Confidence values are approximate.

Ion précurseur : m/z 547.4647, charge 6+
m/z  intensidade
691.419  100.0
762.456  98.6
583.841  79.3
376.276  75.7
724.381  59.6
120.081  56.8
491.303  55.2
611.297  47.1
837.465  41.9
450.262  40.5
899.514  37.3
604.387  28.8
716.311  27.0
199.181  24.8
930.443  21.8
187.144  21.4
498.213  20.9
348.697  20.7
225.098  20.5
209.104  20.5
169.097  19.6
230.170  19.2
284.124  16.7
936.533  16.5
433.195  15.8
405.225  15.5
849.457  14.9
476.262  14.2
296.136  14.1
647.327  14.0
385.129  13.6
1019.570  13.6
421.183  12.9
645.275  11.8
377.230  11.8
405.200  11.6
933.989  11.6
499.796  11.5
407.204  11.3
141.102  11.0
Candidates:
  LLSHC[+57.0215]LLVTLASHHPADFTPAVHASLDK[+229.1629], probability 90%
Theoretical neutral mass: 3278.7437 Da
Error: +0.3 ppm
Measured neutral mass: 3278.745 Da
Peak annotations: 376.276 y1, 491.303 y2, 604.387 y3, 691.419 y4, 762.456 y5, 899.514 y6, 450.262 y6^2+, 499.796 y7^2+, 583.841 y9^2+, 849.457 y14^2+, 611.297 b5, 724.381 b6, 837.465 b7, 936.533 b8, 1019.570 b9-H2O, 199.181 a2, 141.102 PA-CO internal, 169.097 PA internal, 209.104 HA internal, 225.098 SH internal, 284.124 PAD internal, 296.136 ASH internal, 385.129 SHC[+57.0215] internal, 405.225 PAVH internal, 421.183 HPAD internal, 433.195 ASHH internal, 476.262 PAVHA internal, 498.213 LSHC[+57.0215] internal, 120.081 imm(F), 230.170 tag ion

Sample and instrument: Source organism: Mus musculus. The sample: run type: fraction series; material: liver; genotype: Hlcs floxed; time: 24 h fasted; tmt mix: eGFP-injected control and iCre-injected Hlcs liver knockout; fraction: 10. Proteins were proteolysed with trypsin. For these measurements the instrument was Orbitrap Fusion Lumos and fragmentation was done by HCD.